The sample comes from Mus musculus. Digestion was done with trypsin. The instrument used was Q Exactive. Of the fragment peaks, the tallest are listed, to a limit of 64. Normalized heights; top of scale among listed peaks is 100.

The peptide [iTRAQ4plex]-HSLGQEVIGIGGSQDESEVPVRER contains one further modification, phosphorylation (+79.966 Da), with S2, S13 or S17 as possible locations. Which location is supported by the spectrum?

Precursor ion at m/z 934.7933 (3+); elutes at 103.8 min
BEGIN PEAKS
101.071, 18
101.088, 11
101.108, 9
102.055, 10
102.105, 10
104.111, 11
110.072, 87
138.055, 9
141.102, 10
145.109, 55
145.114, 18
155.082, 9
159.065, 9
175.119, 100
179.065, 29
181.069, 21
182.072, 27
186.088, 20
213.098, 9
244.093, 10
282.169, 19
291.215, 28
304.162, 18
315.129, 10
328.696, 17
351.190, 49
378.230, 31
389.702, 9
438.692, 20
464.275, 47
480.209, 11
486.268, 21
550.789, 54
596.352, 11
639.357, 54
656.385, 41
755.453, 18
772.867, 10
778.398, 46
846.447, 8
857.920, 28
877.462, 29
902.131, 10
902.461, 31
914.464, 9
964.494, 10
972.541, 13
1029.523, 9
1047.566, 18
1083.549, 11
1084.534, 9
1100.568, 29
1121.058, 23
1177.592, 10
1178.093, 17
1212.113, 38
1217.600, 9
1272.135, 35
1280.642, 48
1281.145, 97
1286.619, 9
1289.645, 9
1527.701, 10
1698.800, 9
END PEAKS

The position is S2, as in [iTRAQ4plex]-HS[Phospho]LGQEVIGIGGSQDESEVPVRER. For b6++ at 438.692, y16++ at 857.920 and y21++ at 1121.058, S2 gives a match and placement on S13 gives none. The site that agrees with y9++ at 550.789, y16++ at 857.920 and y9 at 1100.568 is S2 and not S17.

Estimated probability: 0.99
Explained peaks:
* 175.119 = y1
* 304.162 = y2
* 656.385 = y5
* 328.696 = y5++
* 755.453 = y6
* 378.230 = y6++
* 486.268 = y8++
* 1100.568 = y9
* 550.789 = y9++
* 772.867 = y14++
* 857.920 = y16++
* 914.464 = y17++
* 1121.058 = y21++
* 1177.592 = y22++
* 282.169 = b1
* 438.692 = b6++
* 639.357 = y5-NH3
* 1083.549 = y9-NH3
* 1527.701 = y14-NH3
* 1212.113 = y23-H3PO4++
* 351.190 = b2-H3PO4
* 464.275 = b3-H3PO4
* 778.398 = b6-H3PO4
* 389.702 = b6-H3PO4++
* 877.462 = b7-H3PO4
* 1047.566 = b9-H3PO4
* 902.131 = precursor-H3PO4+++
* 186.088 = internal GQ
* 244.093 = internal QD
* 315.129 = internal GQE
* 101.071 = imm. Q
* 102.055 = imm. E
* 110.072 = imm. H
* 145.109 = cleaved tag
* 902.461 = precursor-H3PO4+++ isotope
* 1178.093 = y22++ isotope